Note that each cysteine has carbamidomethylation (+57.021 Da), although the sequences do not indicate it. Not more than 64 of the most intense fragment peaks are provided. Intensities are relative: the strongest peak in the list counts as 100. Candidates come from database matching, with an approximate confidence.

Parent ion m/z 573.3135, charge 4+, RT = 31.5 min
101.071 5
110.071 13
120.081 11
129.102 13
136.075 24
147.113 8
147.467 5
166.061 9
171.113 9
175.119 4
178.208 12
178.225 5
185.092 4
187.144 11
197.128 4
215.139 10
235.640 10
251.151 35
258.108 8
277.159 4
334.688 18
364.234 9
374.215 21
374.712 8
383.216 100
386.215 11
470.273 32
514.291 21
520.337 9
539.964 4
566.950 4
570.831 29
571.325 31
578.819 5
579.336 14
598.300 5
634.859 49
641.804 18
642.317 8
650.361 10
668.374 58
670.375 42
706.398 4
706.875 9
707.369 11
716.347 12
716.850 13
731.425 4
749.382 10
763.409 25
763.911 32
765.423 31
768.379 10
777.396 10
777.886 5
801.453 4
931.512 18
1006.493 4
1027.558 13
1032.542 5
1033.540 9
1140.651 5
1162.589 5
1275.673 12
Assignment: IHLRPPSPEIQAADPPTPRPT (prob. 99%)
Calculated monoisotopic mass: 2289.2230 Da
Error: +0.8 ppm
Share of listed intensity explained: 65%
Bond coverage: 11 of 20
Measured neutral mass: 2289.225 Da
Specificity: one end was not made by the enzyme
Order taken from the database: I1-H2, P5-E9, A13-D14, P18-T21
Marked peaks:
y4+	470.273
y4++	235.640
y5+ +T	571.325
y6+ +P	668.374
y6++	334.688
y7+ +P	765.423
y7++	383.216
b2+ +IH	251.151
b3+ +L	364.234
b4+ +R	520.337
b9+	1027.558
b9++	514.291
b10+ +I	1140.651
b10++	570.831
b11++ +Q	634.859
b12++ +A	670.375
b14++ +AD	763.409
y5-H2O++	277.159
y6-H2O+	650.361
y7-H2O++	374.215
PS internal	185.092
AAD internal	258.108
immonium Q	101.071
immonium H	110.071
y7-H2O++ isotope	374.712
b14++ isotope	763.911

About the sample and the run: Experimental condition: run type: standard; material: synthetic tryptic peptide pool. Precursors were fragmented using HCD; instrument: Orbitrap Fusion ETD. The peptides are synthetic standards.